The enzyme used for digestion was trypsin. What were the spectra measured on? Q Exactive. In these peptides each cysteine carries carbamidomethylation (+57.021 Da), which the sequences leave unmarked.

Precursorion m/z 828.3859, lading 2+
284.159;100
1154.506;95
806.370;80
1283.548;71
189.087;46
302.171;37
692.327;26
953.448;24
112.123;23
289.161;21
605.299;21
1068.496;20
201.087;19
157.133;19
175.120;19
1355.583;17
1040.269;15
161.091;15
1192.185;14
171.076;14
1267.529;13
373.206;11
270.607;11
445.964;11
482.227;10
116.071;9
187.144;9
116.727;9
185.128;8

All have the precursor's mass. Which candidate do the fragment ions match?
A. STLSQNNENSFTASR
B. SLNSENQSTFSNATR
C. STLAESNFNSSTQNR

Option C. Per candidate, the matched b and y ions number 3 for A, 1 for B and 11 for C.

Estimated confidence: 99%
Ions assigned:
mz,ion
157.133,internal LA-CO
161.091,a2
171.076,b2-H2O
175.120,y1
185.128,internal LA
189.087,b2
201.087,internal AE
284.159,b3-H2O
289.161,y2
302.171,b3
373.206,b4
605.299,y5
692.327,y6
806.370,y7
953.448,y8
1154.506,y10
1283.548,y11